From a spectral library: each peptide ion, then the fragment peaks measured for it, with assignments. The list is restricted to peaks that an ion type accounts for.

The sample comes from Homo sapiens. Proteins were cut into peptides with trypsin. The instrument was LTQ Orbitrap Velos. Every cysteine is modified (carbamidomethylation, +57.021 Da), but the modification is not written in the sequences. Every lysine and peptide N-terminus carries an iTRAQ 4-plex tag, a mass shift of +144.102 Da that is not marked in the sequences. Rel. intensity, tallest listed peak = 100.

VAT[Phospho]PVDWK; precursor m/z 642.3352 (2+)
477.2946:100 y2+
398.2522:61 b3-H3PO4+
291.2154:50 y1+
145.1080:37 intact tag
244.1779:17 b1+
592.3209:14 y3+
216.1827:13 a1+
788.4426:12 y5+
460.2680:12 y2-NH3+
312.1557:10 internal PVD
709.4002:7 b6-H3PO4+
691.3898:4 y4+
315.2149:4 b2+
871.4810:3 y6-H3PO4+
159.0918:3 imm(W)
495.3060:2 b4-H3PO4+
942.5200:2 y7-H3PO4+
287.2204:2 a2+
575.2968:1 y3-NH3+
770.4324:1 y5-H2O+
459.2858:1 y2-H2O+
574.3098:1 y3-H2O+
Confidence: very high

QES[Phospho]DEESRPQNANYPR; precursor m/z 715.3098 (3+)
682.6526:100 p-H3PO4+++
601.8058:34 y10++
730.8488:23 y12++
586.2601:13 b4-H3PO4+
822.8735:11 y14-H3PO4++
887.3938:10 y15-H3PO4++
255.1456:9 y2-NH3+
959.4700:8 y8+
666.3270:8 y11++
273.1689:7 b1+
272.1720:7 y2+
806.3610:7 b13-H3PO4++
145.1079:6 intact tag
471.2330:6 b3-H3PO4+
844.3441:6 b6-H3PO4+
788.3621:6 y13++
175.1192:5 y1+
480.2390:5 y8++
544.2432:5 b8-H3PO4++
722.3425:5 y12-NH3++
402.2114:4 b2+
721.8422:4 y12-H2O++
734.3610:4 y6+
136.0758:4 imm(Y)
245.1732:3 a1+
620.3176:3 y5+
435.2365:2 y3+
549.2791:2 y4+
471.7264:2 y8-NH3++
657.3175:2 y11-H2O++
558.2897:2 y9++
749.3363:2 b12-H3PO4++
709.6366:1 p-NH3+++
158.0927:1 y1-NH3+
112.0870:1 imm(R-NH3)
418.2087:1 y3-NH3+
717.3271:1 y6-NH3+
Confidence: very high

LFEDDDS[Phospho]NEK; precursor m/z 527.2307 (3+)
291.2157:100 y1+
649.3329:78 b4+
402.2478:70 y2-H2O+
534.3053:64 b3+
420.2587:45 y2+
764.3615:45 b5+
258.1939:36 b1+
405.2626:29 b2+
145.1075:28 intact tag
631.3218:14 b4-H2O+
230.1986:14 a1+
718.3512:12 y5-H3PO4+
517.2742:12 y3-NH3+
746.3512:10 b5-H2O+
506.3108:10 a3+
102.0549:10 imm(E)
231.0616:9 internal DD
120.0808:8 imm(F)
603.3231:8 y4-H3PO4+
201.6274:7 y2-H2O++
879.3882:5 b6+
359.6787:5 y5-H3PO4++
Confidence: very high

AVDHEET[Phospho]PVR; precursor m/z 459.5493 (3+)
430.2425:100 b3+
284.1544:62 b4++
110.0712:60 imm(H)
583.3198:50 y5-H3PO4+
175.1190:43 y1+
371.2402:40 y3+
426.8904:36 p-H3PO4+++
712.3632:31 y6-H3PO4+
454.7156:29 b7-H3PO4++
454.2774:29 y4-H3PO4+
567.3010:28 b4+
348.6759:18 b5++
413.1962:13 b6++
539.3069:12 a4+
102.0548:11 imm(E)
145.1082:11 intact tag
275.1494:10 b4-H2O++
549.2906:8 b4-H2O+
425.2161:8 y7-H3PO4++
216.1467:8 b1+
169.1335:8 internal PV-CO
315.2155:7 b2+
158.0923:5 y1-NH3+
274.1876:5 y2+
696.3465:4 b5+
186.1235:4 y3++
197.1287:3 internal PV
668.3394:3 a5+
354.2125:3 y3-NH3+
Confidence: very high